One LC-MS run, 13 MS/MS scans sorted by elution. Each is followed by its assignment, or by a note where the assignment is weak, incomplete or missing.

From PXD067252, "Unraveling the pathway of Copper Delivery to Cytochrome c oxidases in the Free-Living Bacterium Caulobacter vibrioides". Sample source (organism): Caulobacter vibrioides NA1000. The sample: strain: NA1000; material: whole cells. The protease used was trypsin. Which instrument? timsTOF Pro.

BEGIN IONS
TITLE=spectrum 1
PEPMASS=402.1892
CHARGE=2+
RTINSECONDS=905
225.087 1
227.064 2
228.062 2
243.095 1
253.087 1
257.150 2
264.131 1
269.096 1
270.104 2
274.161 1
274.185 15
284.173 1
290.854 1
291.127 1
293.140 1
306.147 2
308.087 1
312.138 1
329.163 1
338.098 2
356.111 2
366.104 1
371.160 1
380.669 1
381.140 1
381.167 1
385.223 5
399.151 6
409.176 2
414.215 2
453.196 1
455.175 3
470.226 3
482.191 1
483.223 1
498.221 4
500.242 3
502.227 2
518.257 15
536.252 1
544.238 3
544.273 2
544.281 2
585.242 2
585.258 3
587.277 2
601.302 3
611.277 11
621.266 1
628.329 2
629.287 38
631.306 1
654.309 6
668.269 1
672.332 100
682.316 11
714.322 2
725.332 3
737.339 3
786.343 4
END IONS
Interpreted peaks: {"y2": 274.185, "y3-H2O": 385.223, "internal AT(-18.01)DE": 399.151, "y4-H2O": 500.242, "y4": 518.257, "y5": 601.302, "y6-H2O": 654.309, "y6": 672.332}
Call: MAT(-18.01)DEVR
Confidence: 80%
Runners-up: MATDE(-18.01)VR, probability 5%
Same sequence; the site is what is uncertain.
Precursor neutral mass: 802.364 Da

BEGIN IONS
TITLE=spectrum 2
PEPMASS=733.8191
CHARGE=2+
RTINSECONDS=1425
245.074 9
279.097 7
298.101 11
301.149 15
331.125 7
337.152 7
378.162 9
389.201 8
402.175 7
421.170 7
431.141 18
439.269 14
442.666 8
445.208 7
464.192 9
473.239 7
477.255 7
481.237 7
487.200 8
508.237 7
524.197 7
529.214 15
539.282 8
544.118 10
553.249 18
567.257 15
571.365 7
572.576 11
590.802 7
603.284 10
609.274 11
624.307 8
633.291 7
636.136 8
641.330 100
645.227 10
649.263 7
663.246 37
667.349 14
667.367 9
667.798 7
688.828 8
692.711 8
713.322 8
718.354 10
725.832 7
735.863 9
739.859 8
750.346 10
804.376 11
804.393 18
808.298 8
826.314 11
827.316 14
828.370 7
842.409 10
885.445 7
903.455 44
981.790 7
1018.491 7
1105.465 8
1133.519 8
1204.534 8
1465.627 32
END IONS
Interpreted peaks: {"y2-H2O": 245.074, "b3": 301.149, "y4-H2O": 431.141, "b5": 445.208, "b11²⁺": 567.257, "b7-NH3": 624.307, "b7": 641.330, "y6-H2O": 645.227, "y6": 663.246, "b8": 804.393, "y7-H2O": 808.298, "y7": 826.314, "b9-H2O": 885.445, "b9": 903.455, "b10": 1018.491, "b11": 1133.519, "b12": 1204.534}
Call: GKDSGPVYVN(+0.98)DAED
Confidence: 99%
Cleavages seen: 8 of 13 | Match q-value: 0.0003 | Precursor neutral mass: 1465.624 Da

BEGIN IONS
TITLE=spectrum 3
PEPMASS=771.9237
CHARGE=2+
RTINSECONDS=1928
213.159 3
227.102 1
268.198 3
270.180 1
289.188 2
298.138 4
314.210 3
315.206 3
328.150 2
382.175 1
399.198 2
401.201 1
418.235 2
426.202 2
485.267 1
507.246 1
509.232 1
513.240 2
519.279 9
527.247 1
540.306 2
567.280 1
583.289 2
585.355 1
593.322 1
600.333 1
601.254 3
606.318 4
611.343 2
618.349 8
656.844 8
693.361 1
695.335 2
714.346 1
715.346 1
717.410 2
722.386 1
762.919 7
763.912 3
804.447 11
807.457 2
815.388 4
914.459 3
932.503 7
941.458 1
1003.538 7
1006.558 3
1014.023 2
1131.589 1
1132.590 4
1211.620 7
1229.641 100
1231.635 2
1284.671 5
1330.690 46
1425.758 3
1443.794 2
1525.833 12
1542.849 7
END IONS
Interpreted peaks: {"b2": 213.159, "internal PE": 227.102, "y3": 289.188, "internal PEA": 298.138, "b3": 314.210, "internal TPE": 328.150, "y4-NH3": 401.201, "y4": 418.235, "internal PEAQ": 426.202, "y5": 519.279, "b5": 540.306, "b6-H2O": 593.322, "y6-H2O": 600.333, "y12-H2O²⁺": 606.318, "b6": 611.343, "y6": 618.349, "y13-H2O²⁺": 656.844, "y7": 717.410, "y14²⁺": 722.386, "prec-H2O²⁺": 762.919, "y8": 804.447, "y9": 932.503, "y10": 1003.538, "b10-H2O": 1006.558, "y11": 1132.590, "y12-H2O": 1211.620, "y12": 1229.641, "y13": 1330.690, "y14-H2O": 1425.758, "y14": 1443.794, "prec": 1542.849}
Call: VLTPEAQSVVTEAAK
Confidence: 99%
Cleavages seen: 12 of 14 | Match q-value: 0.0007 | Precursor neutral mass: 1541.833 Da | Cleavage: one end was not made by the enzyme

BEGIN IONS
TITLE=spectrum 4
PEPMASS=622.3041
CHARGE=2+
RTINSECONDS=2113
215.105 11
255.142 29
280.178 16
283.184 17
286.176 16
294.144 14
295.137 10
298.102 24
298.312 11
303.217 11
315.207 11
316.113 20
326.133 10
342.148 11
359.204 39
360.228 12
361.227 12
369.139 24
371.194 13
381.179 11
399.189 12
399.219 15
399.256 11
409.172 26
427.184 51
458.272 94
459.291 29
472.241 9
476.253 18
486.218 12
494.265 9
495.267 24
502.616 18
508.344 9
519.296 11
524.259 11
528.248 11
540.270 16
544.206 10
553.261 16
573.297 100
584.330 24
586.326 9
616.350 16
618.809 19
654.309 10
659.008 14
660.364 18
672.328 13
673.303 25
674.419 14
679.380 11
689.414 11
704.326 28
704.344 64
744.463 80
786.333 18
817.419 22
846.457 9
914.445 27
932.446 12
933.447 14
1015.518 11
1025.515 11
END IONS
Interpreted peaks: {"y2-NH3": 255.142, "b3-H2O": 294.144, "y3": 359.204, "a4": 399.189, "b4-H2O": 409.172, "b4": 427.184, "y4": 458.272, "b5": 540.270, "y5": 573.297, "y6": 704.344, "b7": 786.333, "y7": 817.419, "y8-H2O": 914.445, "y8": 932.446, "y8 13C": 933.447}
Call: ET(-18.01)VDLMDVSPR
Confidence: 60%
Runners-up: E(-18.01)TVDLMDVSPR, probability 20%; ETVD(-18.01)LMDVSPR, probability 5%
Same sequence; the site is what is uncertain.
Precursor neutral mass: 1242.594 Da

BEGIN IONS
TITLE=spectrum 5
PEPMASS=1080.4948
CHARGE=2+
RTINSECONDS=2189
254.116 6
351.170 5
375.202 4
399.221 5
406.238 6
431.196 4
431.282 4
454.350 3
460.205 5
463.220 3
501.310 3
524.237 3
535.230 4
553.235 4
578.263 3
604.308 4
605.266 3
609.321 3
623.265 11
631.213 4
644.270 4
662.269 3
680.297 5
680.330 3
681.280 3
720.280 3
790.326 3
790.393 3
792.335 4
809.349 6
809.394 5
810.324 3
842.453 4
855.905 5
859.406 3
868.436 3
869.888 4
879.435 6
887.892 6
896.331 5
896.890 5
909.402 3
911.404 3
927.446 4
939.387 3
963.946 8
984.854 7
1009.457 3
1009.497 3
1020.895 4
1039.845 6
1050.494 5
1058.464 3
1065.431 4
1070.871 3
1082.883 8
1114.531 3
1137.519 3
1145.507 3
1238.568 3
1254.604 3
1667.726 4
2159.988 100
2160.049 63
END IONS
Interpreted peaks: {"y3": 375.202, "b6-H2O": 605.266, "b6": 623.265, "b7-H2O": 662.269, "b7": 680.297, "y6": 680.330, "b8-H2O": 790.326, "y7-H2O": 790.393, "y8": 879.435, "b9": 909.402, "y10": 1137.519}
Call: AYTDTAGQTLEEAQAYAAER with an M+1 precursor
Confidence: 50%
Precursor neutral mass: 2158.975 Da (M+1 peak)

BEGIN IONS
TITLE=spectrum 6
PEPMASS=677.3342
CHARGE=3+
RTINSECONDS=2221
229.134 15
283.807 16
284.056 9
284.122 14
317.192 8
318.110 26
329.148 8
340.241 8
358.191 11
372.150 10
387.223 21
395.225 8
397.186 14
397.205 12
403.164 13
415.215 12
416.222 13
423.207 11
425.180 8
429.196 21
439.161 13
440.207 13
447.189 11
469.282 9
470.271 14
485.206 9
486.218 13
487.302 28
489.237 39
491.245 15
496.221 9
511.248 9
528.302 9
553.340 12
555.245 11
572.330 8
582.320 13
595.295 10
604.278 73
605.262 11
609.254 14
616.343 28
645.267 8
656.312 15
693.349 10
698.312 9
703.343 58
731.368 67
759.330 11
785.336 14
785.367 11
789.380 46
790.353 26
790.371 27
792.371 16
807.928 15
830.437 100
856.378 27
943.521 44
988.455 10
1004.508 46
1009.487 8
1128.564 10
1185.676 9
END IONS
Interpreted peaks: {"y4": 489.237, "b5-H2O": 496.221, "y5": 604.278, "b7": 656.312, "y6": 703.343, "b8": 785.336, "y7": 790.371, "b9": 856.378, "y9": 1004.508}
Call: VMDAPAAEAAVTLSVN(+0.98)GQER
Confidence: 90%
Cleavages seen: 8 of 19 | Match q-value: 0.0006 | Precursor neutral mass: 2028.981 Da

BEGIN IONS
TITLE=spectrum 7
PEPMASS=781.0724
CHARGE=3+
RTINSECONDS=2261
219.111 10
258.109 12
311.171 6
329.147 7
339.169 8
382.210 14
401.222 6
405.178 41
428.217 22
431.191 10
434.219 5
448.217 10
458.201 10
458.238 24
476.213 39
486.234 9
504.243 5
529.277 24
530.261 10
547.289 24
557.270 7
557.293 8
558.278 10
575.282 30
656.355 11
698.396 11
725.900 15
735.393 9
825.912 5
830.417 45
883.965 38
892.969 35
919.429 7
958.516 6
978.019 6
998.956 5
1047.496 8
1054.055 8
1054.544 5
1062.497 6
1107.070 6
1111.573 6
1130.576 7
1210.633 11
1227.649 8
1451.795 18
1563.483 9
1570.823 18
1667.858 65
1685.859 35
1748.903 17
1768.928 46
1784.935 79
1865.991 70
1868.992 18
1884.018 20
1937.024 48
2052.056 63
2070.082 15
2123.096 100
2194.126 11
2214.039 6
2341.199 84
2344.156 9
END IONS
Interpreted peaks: -
Call: unidentified
Precursor neutral mass: 2340.195 Da

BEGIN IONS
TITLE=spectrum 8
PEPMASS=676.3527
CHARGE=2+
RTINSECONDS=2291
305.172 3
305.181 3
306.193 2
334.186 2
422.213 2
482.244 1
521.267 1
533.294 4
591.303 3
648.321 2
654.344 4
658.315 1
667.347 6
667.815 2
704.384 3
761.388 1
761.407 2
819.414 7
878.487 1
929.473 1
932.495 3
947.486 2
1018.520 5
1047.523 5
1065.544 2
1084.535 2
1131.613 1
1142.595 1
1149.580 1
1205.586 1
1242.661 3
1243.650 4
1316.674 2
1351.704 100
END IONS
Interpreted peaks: {"y3": 305.181, "a3": 306.193, "b3": 334.186, "y5": 533.294, "b5": 591.303, "y6": 648.321, "prec-H2O²⁺": 667.347, "b6": 704.384, "y7": 761.407, "b7": 819.414, "y8-H2O": 929.473, "b8": 932.495, "y8": 947.486, "y9": 1018.520, "b9": 1047.523, "y10": 1131.613, "b11": 1205.586, "prec": 1351.704}
Call: HT(-18.01)LAWLDLDTGK
Confidence: 85%
Cleavages seen: 9 of 11 | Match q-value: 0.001 | Precursor neutral mass: 1350.691 Da

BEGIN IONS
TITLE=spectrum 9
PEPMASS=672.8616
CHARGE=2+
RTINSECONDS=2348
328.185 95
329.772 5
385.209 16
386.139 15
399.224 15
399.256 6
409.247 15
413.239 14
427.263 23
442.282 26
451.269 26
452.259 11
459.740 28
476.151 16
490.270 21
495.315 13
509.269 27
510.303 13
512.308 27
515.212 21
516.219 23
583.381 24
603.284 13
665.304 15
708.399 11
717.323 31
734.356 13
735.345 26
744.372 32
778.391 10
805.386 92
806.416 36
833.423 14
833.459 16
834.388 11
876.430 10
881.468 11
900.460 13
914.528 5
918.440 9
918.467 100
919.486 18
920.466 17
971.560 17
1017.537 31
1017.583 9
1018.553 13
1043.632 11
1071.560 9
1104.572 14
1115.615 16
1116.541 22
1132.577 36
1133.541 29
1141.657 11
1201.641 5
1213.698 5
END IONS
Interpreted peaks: {"b3": 328.185, "internal DVLA": 399.224, "b4-H2O": 409.247, "b4": 427.263, "y3": 451.269, "y8²⁺": 459.740, "y9²⁺": 509.269, "b7": 708.399, "y6-NH3": 717.323, "y6": 734.356, "y7": 805.386, "b9-H2O": 876.430, "y8-H2O": 900.460, "y8": 918.467, "y9": 1017.537, "y10": 1132.577}
Call: VLDVLAD(-18.01)EGYIR
Confidence: 60%
Runners-up: VLDVLADE(-18.01)GYIR, probability 20%
Same sequence; the site is what is uncertain.
Precursor neutral mass: 1343.709 Da

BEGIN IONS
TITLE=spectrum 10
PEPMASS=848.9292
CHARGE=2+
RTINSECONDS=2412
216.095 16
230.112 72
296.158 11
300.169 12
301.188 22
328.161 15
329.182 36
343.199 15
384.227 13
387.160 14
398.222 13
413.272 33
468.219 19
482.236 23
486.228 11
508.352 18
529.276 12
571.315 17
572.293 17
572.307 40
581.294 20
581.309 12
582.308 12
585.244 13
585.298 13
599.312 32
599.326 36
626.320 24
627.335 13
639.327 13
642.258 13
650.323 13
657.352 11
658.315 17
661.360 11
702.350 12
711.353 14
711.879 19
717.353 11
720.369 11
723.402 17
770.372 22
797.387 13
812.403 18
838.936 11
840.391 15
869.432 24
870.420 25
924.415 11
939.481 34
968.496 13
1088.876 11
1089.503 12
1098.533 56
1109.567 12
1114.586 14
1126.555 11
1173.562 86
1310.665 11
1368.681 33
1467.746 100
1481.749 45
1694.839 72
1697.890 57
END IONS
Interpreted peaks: {"b3": 216.095, "y2": 230.112, "a4": 301.188, "b4": 329.182, "internal DKV": 343.199, "b7-H2O": 482.236, "internal WDKV": 529.276, "a8": 571.315, "y5": 572.307, "b8-H2O": 581.309, "internal PWWD": 585.244, "b8": 599.312, "internal PWWDKV": 812.403, "b11": 939.481, "y9": 1098.533, "b14": 1368.681, "b15": 1467.746, "y14": 1481.749}
Call: SGALGGGVGPWWDKVPN
Confidence: 60%
Precursor neutral mass: 1695.844 Da

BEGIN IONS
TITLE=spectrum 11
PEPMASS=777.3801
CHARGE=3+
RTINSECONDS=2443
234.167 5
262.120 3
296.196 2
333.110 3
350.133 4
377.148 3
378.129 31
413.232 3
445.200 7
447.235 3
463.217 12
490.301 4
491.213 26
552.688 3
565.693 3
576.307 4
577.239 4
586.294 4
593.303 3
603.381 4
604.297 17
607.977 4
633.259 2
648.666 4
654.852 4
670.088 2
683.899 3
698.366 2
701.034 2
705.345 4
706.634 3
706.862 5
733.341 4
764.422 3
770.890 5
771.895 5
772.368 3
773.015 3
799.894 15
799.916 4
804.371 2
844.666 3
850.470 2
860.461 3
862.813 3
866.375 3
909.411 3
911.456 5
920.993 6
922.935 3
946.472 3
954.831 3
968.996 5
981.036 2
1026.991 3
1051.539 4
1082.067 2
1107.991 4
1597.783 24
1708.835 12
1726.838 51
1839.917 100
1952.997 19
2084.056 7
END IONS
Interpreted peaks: {"a3": 350.133, "b3": 378.129, "a4": 463.217, "y4": 490.301, "b4": 491.213, "b5-H2O": 586.294, "y5": 603.381, "b5": 604.297, "a6": 705.345, "y13²⁺": 706.862, "b6": 733.341, "y15²⁺": 770.890, "y18-H2O²⁺": 911.456, "y16": 1597.783, "y17-H2O": 1708.835, "y17": 1726.838, "y18": 1839.917, "y19": 1952.997}
Call: N(+0.98)DFILEGGALDHDGNGTILTTR
Confidence: 85%
Cleavages seen: 8 of 21 | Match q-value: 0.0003 | Precursor neutral mass: 2329.118 Da

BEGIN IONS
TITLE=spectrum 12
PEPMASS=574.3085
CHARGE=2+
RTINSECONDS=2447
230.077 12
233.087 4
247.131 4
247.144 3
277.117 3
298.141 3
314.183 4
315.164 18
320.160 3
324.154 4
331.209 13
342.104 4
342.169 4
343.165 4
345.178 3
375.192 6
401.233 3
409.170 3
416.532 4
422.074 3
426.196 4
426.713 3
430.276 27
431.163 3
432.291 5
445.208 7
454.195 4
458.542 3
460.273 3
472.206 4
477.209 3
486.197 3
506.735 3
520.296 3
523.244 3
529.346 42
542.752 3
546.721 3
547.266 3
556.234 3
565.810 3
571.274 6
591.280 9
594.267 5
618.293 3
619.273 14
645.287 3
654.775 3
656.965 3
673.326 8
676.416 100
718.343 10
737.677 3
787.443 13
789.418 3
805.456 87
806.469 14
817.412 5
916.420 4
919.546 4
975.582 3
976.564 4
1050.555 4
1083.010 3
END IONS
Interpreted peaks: {"b3": 230.077, "internal FV": 247.144, "internal EF": 277.117, "y3-NH3": 314.183, "y3": 331.209, "b4": 343.165, "y4": 430.276, "b5-H2O": 454.195, "b5": 472.206, "y5": 529.346, "a6": 591.280, "b6": 619.273, "y6": 676.416, "b7": 718.343, "y7-H2O": 787.443, "a8": 789.418, "y7": 805.456, "b8": 817.412}
Call: N(+0.98)GGLEFVVVGR
Confidence: 95%
Cleavages seen: 6 of 10 | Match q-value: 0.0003 | Precursor neutral mass: 1146.602 Da

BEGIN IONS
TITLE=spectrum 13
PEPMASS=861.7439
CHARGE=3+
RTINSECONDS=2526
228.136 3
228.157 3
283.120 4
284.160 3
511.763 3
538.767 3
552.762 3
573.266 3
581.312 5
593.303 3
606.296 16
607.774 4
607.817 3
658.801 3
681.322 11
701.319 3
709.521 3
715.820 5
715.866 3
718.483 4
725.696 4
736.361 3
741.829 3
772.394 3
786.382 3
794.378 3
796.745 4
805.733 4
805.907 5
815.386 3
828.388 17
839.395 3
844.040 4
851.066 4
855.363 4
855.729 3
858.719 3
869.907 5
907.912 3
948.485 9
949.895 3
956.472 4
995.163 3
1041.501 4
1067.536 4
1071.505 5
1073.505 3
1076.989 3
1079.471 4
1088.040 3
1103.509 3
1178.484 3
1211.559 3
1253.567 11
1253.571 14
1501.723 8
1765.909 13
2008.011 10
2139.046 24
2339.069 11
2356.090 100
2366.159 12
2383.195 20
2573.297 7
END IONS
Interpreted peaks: {"b2": 228.136, "internal PDNVF": 573.266, "y6": 681.322, "y7": 828.388, "prec-H2O³⁺": 855.729, "b16-NH3²⁺": 869.907, "y9": 1041.501, "y11": 1253.571, "y21-NH3": 2339.069, "y21": 2356.090}
Call: NLPTGTIHADYFPDNVFFQSN(+0.98)GK
Confidence: 45%
Runners-up: NLPTGTIHADYFPDNVFFQ(+0.98)SNGK, probability 10%
Same sequence; the site is what is uncertain.
Precursor neutral mass: 2582.210 Da